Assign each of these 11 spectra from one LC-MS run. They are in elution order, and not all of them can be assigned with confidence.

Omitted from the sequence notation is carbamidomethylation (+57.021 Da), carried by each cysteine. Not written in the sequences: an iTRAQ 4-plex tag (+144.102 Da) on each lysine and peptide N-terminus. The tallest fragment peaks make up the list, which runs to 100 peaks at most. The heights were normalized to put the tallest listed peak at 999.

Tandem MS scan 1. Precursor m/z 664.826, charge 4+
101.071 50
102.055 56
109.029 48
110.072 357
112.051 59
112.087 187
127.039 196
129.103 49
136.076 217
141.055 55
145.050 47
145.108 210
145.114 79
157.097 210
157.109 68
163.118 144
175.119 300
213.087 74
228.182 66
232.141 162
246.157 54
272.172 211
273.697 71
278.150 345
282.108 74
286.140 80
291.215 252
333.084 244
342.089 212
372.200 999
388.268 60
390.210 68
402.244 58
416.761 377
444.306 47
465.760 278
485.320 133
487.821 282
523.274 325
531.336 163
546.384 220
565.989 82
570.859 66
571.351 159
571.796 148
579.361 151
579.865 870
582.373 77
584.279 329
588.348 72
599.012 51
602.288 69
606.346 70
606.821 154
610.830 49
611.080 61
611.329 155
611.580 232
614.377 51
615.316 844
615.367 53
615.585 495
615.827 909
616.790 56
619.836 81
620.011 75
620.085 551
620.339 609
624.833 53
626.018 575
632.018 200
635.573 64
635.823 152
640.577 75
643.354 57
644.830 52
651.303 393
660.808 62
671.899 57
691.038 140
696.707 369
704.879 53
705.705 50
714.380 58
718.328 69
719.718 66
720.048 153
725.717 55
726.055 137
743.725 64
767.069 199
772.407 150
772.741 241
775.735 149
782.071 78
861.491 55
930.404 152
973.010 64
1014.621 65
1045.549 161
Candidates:
1. SAS[Phospho]PDYNRTNS[Phospho]PSSAKKPR isolated at M+1 [35%]
2. SASPDYNRT[Phospho]NS[Phospho]PSSAKKPR isolated at M+1 [25%]
3. SASPDY[Phospho]NRTNS[Phospho]PSSAKKPR isolated at M+1 [15%]
Localization is not certain.
What each peak is for the leading candidate: 372.200 (b3-H3PO4+), 579.865 (y8++), 584.279 (b5-H3PO4+), 175.119 (y1+), 487.821 (y6++), 136.076 (immonium Y), 272.172 (y2+), 145.108 (tag ion), 112.087 (immonium R-NH3), 531.336 (y7++), 232.141 (b1+), 571.351 (y8-NH3++), 157.109 (y1-H2O+), 570.859 (y8-H2O++), 616.790 (b10-H3PO4++), 614.377 (y9-H3PO4++), 444.306 (y5++)

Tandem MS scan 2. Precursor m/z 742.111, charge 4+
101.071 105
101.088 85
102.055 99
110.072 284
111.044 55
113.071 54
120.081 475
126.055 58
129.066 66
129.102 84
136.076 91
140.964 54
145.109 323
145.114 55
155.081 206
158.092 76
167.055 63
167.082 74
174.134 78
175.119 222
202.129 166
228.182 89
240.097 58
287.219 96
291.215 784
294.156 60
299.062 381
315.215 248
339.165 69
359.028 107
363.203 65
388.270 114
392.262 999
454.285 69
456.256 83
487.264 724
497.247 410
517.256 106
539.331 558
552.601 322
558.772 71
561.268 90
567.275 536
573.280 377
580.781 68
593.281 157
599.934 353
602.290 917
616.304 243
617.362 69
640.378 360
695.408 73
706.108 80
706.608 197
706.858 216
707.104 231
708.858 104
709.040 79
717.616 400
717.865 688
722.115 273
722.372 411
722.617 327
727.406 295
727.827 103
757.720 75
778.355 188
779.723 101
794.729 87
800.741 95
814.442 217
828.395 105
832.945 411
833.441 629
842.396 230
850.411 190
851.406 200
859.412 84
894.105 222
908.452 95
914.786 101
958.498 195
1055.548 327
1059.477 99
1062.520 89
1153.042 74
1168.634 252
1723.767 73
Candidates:
1. GLGDQ[Deamidated]S[Phospho]SSRTSPGRADLPGSSSTFTK [90%]
Intensity explained: 56%; Backbone bonds with an ion: 14 of 25
What each peak is: 392.262 (y2+), 602.290 (b11-H3PO4++), 291.215 (y1+), 487.264 (b4+), 717.865 (prec-H3PO4++++ 13C), 833.441 (y15++ 13C), 539.331 (y3+), 120.081 (immonium F), 832.945 (y15++), 497.247 (PGRAD internal), 717.616 (prec-H3PO4++++), 640.378 (y4+), 599.934 (b16+++), 1055.548 (y9+), 145.109 (tag ion), 727.406 (y5+), 1168.634 (y10+), 315.215 (b2+), 616.304 (b5+), 814.442 (y6+), 155.081 (PG internal), 958.498 (y8+), 850.411 (b16-H3PO4++), 202.129 (b1+), 287.219 (a2+), 456.256 (RADL internal), 174.134 (a1+), 558.772 (b10-H3PO4++)

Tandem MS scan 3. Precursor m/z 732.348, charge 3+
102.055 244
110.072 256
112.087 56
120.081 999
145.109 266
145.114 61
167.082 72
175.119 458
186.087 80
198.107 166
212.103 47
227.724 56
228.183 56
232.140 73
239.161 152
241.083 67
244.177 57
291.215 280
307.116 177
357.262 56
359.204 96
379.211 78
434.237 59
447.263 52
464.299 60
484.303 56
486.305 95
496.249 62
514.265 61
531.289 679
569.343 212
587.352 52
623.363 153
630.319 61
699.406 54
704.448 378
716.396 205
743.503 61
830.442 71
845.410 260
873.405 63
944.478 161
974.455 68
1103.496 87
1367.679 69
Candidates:
1. VLETENNFEEGQEPSATR isolated at M+1 [98%]
Intensity explained: 61%; Backbone bonds with an ion: 13 of 17; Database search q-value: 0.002
What each peak is: 120.081 (immonium F), 531.289 (y5+), 175.119 (y1+), 145.109 (tag ion), 845.410 (y8+), 102.055 (immonium E), 569.343 (b4-H2O+), 716.396 (b5+), 944.478 (b7+), 486.305 (b3+), 1103.496 (y10+), 186.087 (GQ internal), 830.442 (b6+), 974.455 (y9+), 514.265 (y5-NH3+), 434.237 (y4+), 244.177 (b1+), 357.262 (b2+), 112.087 (immonium R-NH3), 587.352 (b4+)

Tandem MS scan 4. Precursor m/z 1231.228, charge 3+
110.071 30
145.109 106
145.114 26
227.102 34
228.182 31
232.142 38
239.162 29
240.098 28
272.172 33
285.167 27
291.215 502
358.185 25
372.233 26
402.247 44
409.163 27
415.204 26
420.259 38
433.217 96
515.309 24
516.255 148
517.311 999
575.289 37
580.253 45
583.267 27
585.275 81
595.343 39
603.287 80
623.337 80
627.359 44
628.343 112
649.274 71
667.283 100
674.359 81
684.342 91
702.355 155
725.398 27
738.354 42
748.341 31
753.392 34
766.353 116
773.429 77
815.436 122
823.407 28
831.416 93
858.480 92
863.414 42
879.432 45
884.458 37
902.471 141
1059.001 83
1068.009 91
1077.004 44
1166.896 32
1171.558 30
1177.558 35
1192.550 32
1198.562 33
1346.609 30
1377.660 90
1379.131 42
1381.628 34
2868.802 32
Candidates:
1. SGSGM[Oxidation]SVISSSSVDQRLPEEPSS[Phospho]EDEQQPEK isolated at M+1 [45%]
2. SGSGM[Oxidation]SVISSSSVDQRLPEEPS[Phospho]SEDEQQPEK isolated at M+1 [35%]
Localization is not certain.
What each peak is for the leading candidate: 517.311 (y3+), 291.215 (y1+), 702.355 (b7-CH4SO+), 516.255 (b5-CH4SO+), 902.471 (y6+), 815.436 (b8-CH4SO+), 766.353 (b7+), 628.343 (y4-NH3+), 145.109 (tag ion), 667.283 (b6+), 433.217 (b4+), 1377.660 (b14-CH4SO+), 603.287 (b6-CH4SO+), 773.429 (y5+), 649.274 (b6-H2O+), 580.253 (b5+), 879.432 (b8+), 627.359 (y4-H2O+), 402.247 (y2-H2O+), 863.414 (b16++), 738.354 (a7+), 420.259 (y2+), 232.142 (b1+), 884.458 (y6-H2O+), 227.102 (PE internal), 748.341 (b7-H2O+), 285.167 (QR internal), 415.204 (b4-H2O+), 358.185 (b3-H2O+)

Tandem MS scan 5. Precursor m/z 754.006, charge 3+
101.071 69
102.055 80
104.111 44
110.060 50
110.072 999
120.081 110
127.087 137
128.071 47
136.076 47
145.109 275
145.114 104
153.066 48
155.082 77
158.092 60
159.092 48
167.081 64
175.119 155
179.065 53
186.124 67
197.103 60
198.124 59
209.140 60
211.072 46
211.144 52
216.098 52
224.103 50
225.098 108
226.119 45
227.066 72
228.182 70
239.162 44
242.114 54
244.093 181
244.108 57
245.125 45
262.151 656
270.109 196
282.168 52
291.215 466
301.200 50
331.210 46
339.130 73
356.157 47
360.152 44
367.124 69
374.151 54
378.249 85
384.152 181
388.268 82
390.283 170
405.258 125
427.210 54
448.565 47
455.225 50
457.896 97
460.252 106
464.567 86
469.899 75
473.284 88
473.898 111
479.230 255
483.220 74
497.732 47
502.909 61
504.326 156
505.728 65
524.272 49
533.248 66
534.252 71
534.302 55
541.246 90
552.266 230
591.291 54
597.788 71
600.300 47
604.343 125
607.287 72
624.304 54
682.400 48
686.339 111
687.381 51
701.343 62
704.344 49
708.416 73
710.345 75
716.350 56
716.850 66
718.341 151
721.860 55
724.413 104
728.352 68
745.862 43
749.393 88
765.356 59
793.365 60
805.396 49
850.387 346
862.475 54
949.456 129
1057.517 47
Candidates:
1. HS[Phospho]SNPPLESHVGWVMDSR isolated at M+1 [55%]
2. HSS[Phospho]NPPLESHVGWVMDSR isolated at M+1 [40%]
Localization is not certain.
What each peak is for the leading candidate: 110.072 (immonium H), 262.151 (y2+), 850.387 (y7+), 145.109 (tag ion), 552.266 (b4-H3PO4+), 175.119 (y1+), 949.456 (y8+), 102.055 (immonium E), 607.287 (y5+), 793.365 (y6+), 158.092 (y1-NH3+), 374.151 (b5++), 282.168 (b1+), 805.396 (y14++), 524.272 (PPLES internal), 159.092 (immonium W), 245.125 (y2-NH3+), 360.152 (y3-NH3+)

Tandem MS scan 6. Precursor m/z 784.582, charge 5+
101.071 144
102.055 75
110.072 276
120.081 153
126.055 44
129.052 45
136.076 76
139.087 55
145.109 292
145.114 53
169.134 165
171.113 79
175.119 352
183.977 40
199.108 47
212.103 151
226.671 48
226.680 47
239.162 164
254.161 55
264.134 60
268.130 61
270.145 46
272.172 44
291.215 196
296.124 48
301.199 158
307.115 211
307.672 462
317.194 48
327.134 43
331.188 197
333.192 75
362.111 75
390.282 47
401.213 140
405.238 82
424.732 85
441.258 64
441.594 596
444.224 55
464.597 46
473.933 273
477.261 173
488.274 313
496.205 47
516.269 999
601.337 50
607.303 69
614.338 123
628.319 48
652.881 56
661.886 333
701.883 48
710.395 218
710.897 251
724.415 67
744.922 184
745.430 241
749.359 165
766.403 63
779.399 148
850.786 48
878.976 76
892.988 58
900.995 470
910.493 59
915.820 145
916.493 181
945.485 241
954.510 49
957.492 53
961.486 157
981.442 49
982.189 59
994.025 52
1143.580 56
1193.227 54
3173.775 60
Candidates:
1. WGQPPS[Phospho]PTPVPRPPDADPNTPS[Phospho]PKPLEGRPER isolated at M+1 [75%]
2. WGQPPSPT[Phospho]PVPRPPDADPNTPS[Phospho]PKPLEGRPER isolated at M+1 [15%]
Localization is not certain.
What each peak is for the leading candidate: 516.269 (b3+), 441.594 (y10+++), 900.995 (y15-H3PO4++), 307.672 (y5++), 175.119 (y1+), 661.886 (y10++), 488.274 (a3+), 145.109 (tag ion), 331.188 (b1+), 744.922 (y12-H3PO4++), 477.261 (y8++), 961.486 (b17-H3PO4++), 212.103 (PN internal), 779.399 (b6-H3PO4+), 101.071 (immonium Q), 401.213 (y3+), 614.338 (y5+), 171.113 (PT-CO internal), 102.055 (immonium E), 362.111 (PPS[Phospho] internal), 652.881 (y10-H2O++), 254.161 (PR internal), 994.025 (y17-H3PO4++), 199.108 (PT internal), 496.205 (PPDAD internal)

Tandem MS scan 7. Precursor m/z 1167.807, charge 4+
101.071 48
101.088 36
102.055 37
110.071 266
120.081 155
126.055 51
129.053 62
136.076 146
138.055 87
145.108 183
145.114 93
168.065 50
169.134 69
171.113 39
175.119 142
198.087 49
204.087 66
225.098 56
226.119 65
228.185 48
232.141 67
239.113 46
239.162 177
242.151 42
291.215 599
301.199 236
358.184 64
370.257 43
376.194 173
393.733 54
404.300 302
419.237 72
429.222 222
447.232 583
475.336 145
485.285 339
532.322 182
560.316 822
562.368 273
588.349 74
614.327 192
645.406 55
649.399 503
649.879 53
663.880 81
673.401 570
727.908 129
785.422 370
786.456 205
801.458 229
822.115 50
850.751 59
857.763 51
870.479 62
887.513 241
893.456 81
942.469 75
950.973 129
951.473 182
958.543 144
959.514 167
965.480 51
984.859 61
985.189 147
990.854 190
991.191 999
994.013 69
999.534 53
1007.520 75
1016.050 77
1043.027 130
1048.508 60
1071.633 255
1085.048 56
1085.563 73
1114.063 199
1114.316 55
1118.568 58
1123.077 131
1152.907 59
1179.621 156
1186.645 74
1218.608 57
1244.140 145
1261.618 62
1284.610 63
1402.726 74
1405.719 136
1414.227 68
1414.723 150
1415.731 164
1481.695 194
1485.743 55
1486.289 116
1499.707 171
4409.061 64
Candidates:
1. SGSALLQS[Phospho]QSS[Phospho]TEDPKDEPTELKQDSEDLATHSSALK isolated at M+2 [25%]
2. SGSALLQSQS[Phospho]S[Phospho]TEDPKDEPTELKQDSEDLATHSSALK isolated at M+2 [25%]
3. SGSALLQS[Phospho]QSST[Phospho]EDPKDEPTELKQDSEDLATHSSALK isolated at M+2 [15%]
4. SGSALLQSQS[Phospho]ST[Phospho]EDPKDEPTELKQDSEDLATHSSALK isolated at M+2 [15%]
Localization is not certain.
What each peak is for the leading candidate: 991.191 (y23+++), 560.316 (b5+), 291.215 (y1+), 447.232 (b4+), 673.401 (b6+), 649.399 (y5+), 485.285 (DPK internal), 404.300 (y2+), 562.368 (y4+), 110.071 (immonium H), 1071.633 (y9+), 887.513 (y7+), 801.458 (b7+), 429.222 (b4-H2O+), 786.456 (y6+), 614.327 (EDPK internal), 145.108 (tag ion), 532.322 (a5+), 376.194 (b3+), 959.514 (y15++), 1179.621 (y19++), 475.336 (y3+), 1244.140 (y20++), 958.543 (y8+), 1486.289 (y23++), 1016.050 (y16++), 1402.726 (y12+), 1186.645 (y10+), 1085.563 (b10-H3PO4+), 419.237 (a4+), 232.141 (b1+), 358.184 (b3-H2O+), 870.479 (b8-H3PO4+), 225.098 (HS internal), 645.406 (a6+), 393.733 (y6++), 101.071 (immonium Q), 239.113 (TH internal), 370.257 (PK internal), 242.151 (LQ internal), 102.055 (immonium E)

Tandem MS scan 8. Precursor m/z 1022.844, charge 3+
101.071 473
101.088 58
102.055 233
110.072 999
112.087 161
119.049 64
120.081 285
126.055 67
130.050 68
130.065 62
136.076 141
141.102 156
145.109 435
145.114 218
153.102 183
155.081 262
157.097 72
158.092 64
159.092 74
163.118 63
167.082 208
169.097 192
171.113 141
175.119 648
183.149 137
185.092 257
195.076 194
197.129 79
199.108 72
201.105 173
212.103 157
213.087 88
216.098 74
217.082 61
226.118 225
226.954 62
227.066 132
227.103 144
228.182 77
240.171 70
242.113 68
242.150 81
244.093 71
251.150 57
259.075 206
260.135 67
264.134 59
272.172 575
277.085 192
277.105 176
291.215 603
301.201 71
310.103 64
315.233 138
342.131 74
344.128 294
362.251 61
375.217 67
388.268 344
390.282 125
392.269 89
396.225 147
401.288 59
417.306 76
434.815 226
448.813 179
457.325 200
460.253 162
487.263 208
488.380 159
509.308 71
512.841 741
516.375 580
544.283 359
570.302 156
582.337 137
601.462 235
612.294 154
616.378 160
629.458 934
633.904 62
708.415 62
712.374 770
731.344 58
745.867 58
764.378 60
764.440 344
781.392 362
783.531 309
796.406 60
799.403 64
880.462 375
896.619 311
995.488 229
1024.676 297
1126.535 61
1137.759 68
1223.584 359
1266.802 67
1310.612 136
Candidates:
1. KVLPGIQLEM[Oxidation]EDSPMDVS[Phospho]PAGSQPR isolated at M+1 [98%]
Intensity explained: 63%; Backbone bonds with an ion: 13 of 24
What each peak is: 629.458 (b3+), 712.374 (y7+), 512.841 (b7++), 175.119 (y1+), 516.375 (b2+), 272.172 (y2+), 101.071 (immonium Q), 145.109 (tag ion), 880.462 (y9-H3PO4+), 781.392 (y8-H3PO4+), 544.283 (y5+), 1223.584 (y12-H3PO4+), 896.619 (b6+), 783.531 (b5+), 1024.676 (b7+), 344.128 (PMD internal), 155.081 (PG internal), 185.092 (SP internal), 601.462 (a3+), 102.055 (immonium E), 995.488 (y10-H3PO4+), 226.118 (QP internal), 167.082 (SP-H2O internal), 487.263 (y4+), 259.075 (EM[Oxidation]-H2O internal), 277.085 (EM[Oxidation] internal), 169.097 (PA internal), 448.813 (b6++), 112.087 (immonium R-NH3), 488.380 (a2+), 141.102 (PA-CO internal), 612.294 (y12-H3PO4++), 396.225 (PGIQ internal), 171.113 (GI internal), 315.233 (b3++), 1310.612 (y13-H3PO4+), 392.269 (b5++), 242.150 (IQ internal), 417.306 (b1+), 216.098 (SQ internal), 157.097 (SP-CO internal), 509.308 (PGIQL internal), 1137.759 (b8+), 1266.802 (b9+), 158.092 (y1-NH3+), 633.904 (b9++), 1126.535 (y11-H3PO4+), 264.134 (y5-NH3++)

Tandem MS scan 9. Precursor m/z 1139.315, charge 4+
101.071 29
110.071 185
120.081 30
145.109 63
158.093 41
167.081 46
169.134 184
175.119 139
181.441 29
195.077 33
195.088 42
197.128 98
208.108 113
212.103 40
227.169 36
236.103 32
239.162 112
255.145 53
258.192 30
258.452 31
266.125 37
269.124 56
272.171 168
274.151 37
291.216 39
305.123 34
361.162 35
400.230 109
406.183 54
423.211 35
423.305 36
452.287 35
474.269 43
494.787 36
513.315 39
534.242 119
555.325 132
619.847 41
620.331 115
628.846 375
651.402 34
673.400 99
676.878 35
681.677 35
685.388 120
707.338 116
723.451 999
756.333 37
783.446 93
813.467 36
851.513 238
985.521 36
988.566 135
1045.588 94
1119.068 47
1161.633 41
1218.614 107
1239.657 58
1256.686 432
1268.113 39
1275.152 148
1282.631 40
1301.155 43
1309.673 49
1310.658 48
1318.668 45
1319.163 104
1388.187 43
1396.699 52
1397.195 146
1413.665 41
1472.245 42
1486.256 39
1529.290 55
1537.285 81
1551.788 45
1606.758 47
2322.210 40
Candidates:
1. RLAAQES[Phospho]SEAEDVTVDRGPVAQLSSS[Phospho]PVLPNGHQPLLQPR isolated at M+1 [40%]
2. RLAAQESS[Phospho]EAEDVTVDRGPVAQLSSS[Phospho]PVLPNGHQPLLQPR isolated at M+1 [35%]
3. RLAAQES[Phospho]SEAEDVTVDRGPVAQLSS[Phospho]SPVLPNGHQPLLQPR isolated at M+1 [5%]
4. RLAAQESS[Phospho]EAEDVTVDRGPVAQLSS[Phospho]SPVLPNGHQPLLQPR isolated at M+1 [5%]
Localization is not certain.
What each peak is for the leading candidate: 723.451 (y6+), 1256.686 (y11+), 628.846 (y11++), 851.513 (y7+), 110.071 (immonium H), 169.134 (PV-CO internal), 272.171 (y2+), 1275.152 (b23-H3PO4++), 175.119 (y1+), 988.566 (y8+), 685.388 (y12++), 534.242 (PNGHQ internal), 707.338 (b12-H3PO4++), 620.331 (y11-NH3++), 400.230 (y3+), 1218.614 (b22-H3PO4++), 1319.163 (b24-H3PO4++ 13C), 197.128 (PV internal), 1045.588 (y9+), 783.446 (y14++), 145.109 (tag ion), 1239.657 (y11-NH3+), 269.124 (PNG internal), 406.183 (PNGH internal), 255.145 (y2-NH3+), 1119.068 (b20-H3PO4++), 1318.668 (b24-H3PO4++), 195.088 (GH internal), 1413.665 (b12-H3PO4+), 158.093 (y1-NH3+), 212.103 (PN internal), 513.315 (y4+), 756.333 (b12++), 266.125 (HQ internal), 494.787 (y8++), 813.467 (b6+), 452.287 (QPLL internal), 676.878 (y12-NH3++), 101.071 (immonium Q)

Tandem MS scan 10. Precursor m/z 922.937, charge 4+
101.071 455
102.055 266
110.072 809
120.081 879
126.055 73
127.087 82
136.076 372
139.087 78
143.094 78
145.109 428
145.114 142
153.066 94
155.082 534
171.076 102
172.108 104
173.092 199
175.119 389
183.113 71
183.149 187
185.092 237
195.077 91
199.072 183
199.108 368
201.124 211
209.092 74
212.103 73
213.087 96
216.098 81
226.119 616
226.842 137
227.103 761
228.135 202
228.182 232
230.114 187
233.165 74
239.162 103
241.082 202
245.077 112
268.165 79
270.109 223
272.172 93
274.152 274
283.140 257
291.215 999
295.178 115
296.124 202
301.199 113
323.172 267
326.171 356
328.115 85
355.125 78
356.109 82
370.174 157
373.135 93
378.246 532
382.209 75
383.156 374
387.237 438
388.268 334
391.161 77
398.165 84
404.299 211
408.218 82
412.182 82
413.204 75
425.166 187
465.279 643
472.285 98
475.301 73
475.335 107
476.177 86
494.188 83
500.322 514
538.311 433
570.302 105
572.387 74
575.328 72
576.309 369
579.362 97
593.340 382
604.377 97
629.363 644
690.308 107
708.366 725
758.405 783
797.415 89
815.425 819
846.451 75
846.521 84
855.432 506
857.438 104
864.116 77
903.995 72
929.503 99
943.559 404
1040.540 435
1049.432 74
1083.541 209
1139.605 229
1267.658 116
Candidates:
1. ELLEEGPQVQPS[Phospho]SEPEVSSTQEDLFDQSSK isolated at M+1 [30%]
2. ELLEEGPQVQPSS[Phospho]EPEVSSTQEDLFDQSSK isolated at M+1 [25%]
3. ELLEEGPQVQPSSEPEVS[Phospho]STQEDLFDQSSK isolated at M+1 [20%]
4. ELLEEGPQVQPSSEPEVSS[Phospho]TQEDLFDQSSK isolated at M+1 [15%]
Localization is not certain.
What each peak is for the leading candidate: 291.215 (y1+), 120.081 (immonium F), 815.425 (b6+), 758.405 (b5+), 708.366 (y5+), 629.363 (b4+), 465.279 (y3+), 378.246 (y2+), 500.322 (b3+), 855.432 (y6+), 101.071 (immonium Q), 387.237 (b2+), 1040.540 (b8+), 145.109 (tag ion), 593.340 (y4+), 576.309 (y4-NH3+), 326.171 (PEV internal), 274.152 (b1+), 102.055 (immonium E), 283.140 (GPQ internal), 1139.605 (b9+), 1083.541 (y8+), 1267.658 (b10+), 373.135 (QED internal), 797.415 (b6-H2O+), 412.182 (EGPQ internal), 355.125 (QED-H2O internal), 391.161 (FDQ internal), 382.209 (GPQV internal), 413.204 (PEVS internal), 575.328 (y4-H2O+)

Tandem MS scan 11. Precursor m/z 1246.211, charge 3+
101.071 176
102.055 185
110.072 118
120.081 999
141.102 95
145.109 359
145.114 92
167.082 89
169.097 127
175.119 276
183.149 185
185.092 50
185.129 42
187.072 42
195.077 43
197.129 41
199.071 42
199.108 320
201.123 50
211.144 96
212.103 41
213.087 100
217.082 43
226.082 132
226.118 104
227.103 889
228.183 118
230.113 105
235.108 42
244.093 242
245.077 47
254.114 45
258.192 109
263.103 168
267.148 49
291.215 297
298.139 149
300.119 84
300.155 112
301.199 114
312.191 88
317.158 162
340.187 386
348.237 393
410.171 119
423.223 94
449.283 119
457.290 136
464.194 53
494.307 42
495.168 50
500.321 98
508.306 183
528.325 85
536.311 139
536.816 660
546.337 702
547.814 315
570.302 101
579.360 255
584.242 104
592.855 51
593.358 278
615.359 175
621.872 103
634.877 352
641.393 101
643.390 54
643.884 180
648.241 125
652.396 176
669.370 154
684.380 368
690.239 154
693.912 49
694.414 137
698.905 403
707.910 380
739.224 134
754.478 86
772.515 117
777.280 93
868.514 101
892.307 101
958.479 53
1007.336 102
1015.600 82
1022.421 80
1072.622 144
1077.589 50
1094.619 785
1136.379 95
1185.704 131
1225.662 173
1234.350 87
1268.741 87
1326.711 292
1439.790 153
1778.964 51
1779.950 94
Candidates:
1. GDM[Oxidation]S[Phospho]DEDDENEFFDAPEIITMPENLGHKR isolated at M+1 [99%]
Intensity explained: 32%; Backbone bonds with an ion: 12 of 28; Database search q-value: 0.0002
What each peak is: 120.081 (immonium F), 1094.619 (y8+), 340.187 (PEI internal), 145.109 (tag ion), 547.814 (y8++), 1326.711 (y10+), 175.119 (y1+), 102.055 (immonium E), 1225.662 (y9+), 317.158 (b2+), 1439.790 (y11+), 298.139 (APE internal), 648.241 (b5-H3PO4+), 410.171 (FFD internal), 110.072 (immonium H), 1007.336 (b8-H3PO4+), 868.514 (y6+), 641.393 (y4+), 892.307 (b7-H3PO4+), 1136.379 (b9-H3PO4+), 777.280 (b6-H3PO4+), 1234.350 (b9+), 754.478 (y5+), 464.194 (b3+), 1778.964 (y14+), 1077.589 (y8-NH3+)

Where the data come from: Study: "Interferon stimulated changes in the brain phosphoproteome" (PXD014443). The sample is from Mus musculus. The sample: material: primary astrocytes; extract: singly phosphorylated peptides; fraction: 2. Proteins were proteolysed with trypsin. Measurements were performed with Q Exactive as the instrument.